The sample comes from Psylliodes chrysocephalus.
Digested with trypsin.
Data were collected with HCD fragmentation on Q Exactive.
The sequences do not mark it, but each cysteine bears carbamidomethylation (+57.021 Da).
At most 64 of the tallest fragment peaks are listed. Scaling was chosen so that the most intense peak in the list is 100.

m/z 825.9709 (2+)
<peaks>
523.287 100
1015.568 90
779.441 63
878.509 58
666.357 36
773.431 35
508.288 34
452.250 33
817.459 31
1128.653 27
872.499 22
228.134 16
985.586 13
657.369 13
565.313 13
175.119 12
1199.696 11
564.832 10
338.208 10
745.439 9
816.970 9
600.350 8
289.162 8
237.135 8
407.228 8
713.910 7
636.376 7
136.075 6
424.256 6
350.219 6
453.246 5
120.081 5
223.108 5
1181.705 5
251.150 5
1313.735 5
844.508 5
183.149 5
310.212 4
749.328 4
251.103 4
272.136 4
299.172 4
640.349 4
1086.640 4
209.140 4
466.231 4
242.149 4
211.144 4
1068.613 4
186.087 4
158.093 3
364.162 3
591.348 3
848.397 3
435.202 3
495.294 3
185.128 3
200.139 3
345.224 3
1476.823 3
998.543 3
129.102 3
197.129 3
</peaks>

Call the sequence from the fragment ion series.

With a charge of 2+, the precursor at m/z 825.9709 amounts to 1649.927 Da as a neutral molecule.

y ladder (C-terminus first), start = water + proton (19.018):
y1 175.119: +156.101 = R
y2 289.162: +114.043 = N
y4 565.313: +276.151 = maybe L/I + Y; order not shown
y5 666.357: +101.044 = T
y6 779.441: +113.084 = L/I
y7 878.509: +99.068 = V
y8 1015.568: +137.059 = H
y9 1128.653: +113.085 = L/I
y11 1313.735: +185.082 = maybe A + N, or G + Q; order not shown
From the last y ion up to MH+: 337.20 = an unassigned stretch

In the b series, reading runs from the N-terminus and begins at a proton (1.007):
b ion 338.208: +337.201 = an unassigned stretch
b ion 452.250: +114.042 = N
b ion 523.287: +71.037 = A
b ion 636.376: +113.089 = L/I
b ion 773.431: +137.055 = H
b ion 872.499: +99.068 = V
b ion 985.586: +113.087 = L/I
b ion 1086.640: +101.054 = T
b ion 1476.823: +390.183 = an unassigned stretch
(MH+ - H2O) less the final b ion: 156.10 = R

The steps fix [gap 337.201]NALHVLT[gap 276.151]NR, where a mass stands for residues that they leave open. L = Leu or Ile.

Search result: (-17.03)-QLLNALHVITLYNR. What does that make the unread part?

The gap of 337.201 is (-17.03)-QLL, calculated 337.200.
The gap of 276.151 is LY, calculated 276.147.
The whole peptide comes to 1649.925 Da, against 1649.927 measured.

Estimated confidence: confident, 99%
Ions assigned: y1 = 175.119 | y2 = 289.162 | y4 = 565.313 | y5 = 666.357 | y6 = 779.441 | y7 = 878.509 | y8 = 1015.568 | y8^2 = 508.288 | y9 = 1128.653 | y9^2 = 564.832 | y11 = 1313.735 | y11^2 = 657.369 | y12^2 = 713.910 | b3 = 338.208 | b4 = 452.250 | b5 = 523.287 | b6 = 636.376 | b7 = 773.431 | b8 = 872.499 | b9 = 985.586 | b10 = 1086.640 | b13 = 1476.823 | y1-17 = 158.093 | y2-17 = 272.136 | y3-17 = 435.202 | y8-17 = 998.543 | b10-18 = 1068.613 | b11-18 = 1181.705 | a2 = 197.129 | a3 = 310.212 | a4 = 424.256 | a5 = 495.294 | a7 = 745.439 | a8 = 844.508 | precursor-18^2 = 816.970 | precursor-17^2 = 817.459 | internal-AL = 185.128 | internal-NA = 186.087 | internal-LN-28 = 200.139 | internal-HV-28 = 209.140 | internal-LN = 228.134 | internal-HV = 237.135 | internal-LH = 251.150 | internal-LNA = 299.172 | internal-LHV = 350.219 | Imm-Y = 136.075